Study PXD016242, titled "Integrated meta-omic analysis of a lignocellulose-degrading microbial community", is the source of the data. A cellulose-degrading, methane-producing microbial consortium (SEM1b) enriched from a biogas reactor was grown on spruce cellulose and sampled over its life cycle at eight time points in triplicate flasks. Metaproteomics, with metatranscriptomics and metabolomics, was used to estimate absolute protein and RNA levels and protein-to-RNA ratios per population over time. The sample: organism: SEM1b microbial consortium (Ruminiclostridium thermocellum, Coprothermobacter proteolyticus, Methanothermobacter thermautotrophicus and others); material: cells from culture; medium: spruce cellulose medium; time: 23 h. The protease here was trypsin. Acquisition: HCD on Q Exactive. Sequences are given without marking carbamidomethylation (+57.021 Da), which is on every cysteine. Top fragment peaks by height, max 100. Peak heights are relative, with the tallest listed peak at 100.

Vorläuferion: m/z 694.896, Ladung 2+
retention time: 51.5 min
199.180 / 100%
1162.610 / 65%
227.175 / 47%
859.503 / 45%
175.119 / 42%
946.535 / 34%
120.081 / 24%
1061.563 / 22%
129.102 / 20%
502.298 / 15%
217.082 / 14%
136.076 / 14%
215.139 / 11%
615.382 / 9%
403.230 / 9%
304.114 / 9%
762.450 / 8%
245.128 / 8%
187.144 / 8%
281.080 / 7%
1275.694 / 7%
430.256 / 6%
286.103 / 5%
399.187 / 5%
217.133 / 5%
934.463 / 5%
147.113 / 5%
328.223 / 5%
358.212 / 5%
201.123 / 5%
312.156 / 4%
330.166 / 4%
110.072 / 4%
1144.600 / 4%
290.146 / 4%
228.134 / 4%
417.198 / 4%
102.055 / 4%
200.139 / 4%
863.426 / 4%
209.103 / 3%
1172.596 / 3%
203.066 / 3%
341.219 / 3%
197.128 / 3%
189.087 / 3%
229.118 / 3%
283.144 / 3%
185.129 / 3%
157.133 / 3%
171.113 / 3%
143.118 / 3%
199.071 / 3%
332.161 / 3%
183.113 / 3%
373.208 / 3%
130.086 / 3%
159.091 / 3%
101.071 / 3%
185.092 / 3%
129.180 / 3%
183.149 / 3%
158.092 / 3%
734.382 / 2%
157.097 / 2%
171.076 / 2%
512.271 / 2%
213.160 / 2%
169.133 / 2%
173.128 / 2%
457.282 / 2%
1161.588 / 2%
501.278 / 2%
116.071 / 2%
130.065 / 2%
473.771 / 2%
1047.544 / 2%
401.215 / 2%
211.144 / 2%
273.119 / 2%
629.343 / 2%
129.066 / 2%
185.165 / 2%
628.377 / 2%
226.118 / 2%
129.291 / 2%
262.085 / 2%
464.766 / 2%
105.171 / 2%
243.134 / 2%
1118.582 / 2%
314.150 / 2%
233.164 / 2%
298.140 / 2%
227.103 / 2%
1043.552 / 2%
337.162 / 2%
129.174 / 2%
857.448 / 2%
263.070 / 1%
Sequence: unknown
Precursor neutral mass: 1387.777 Da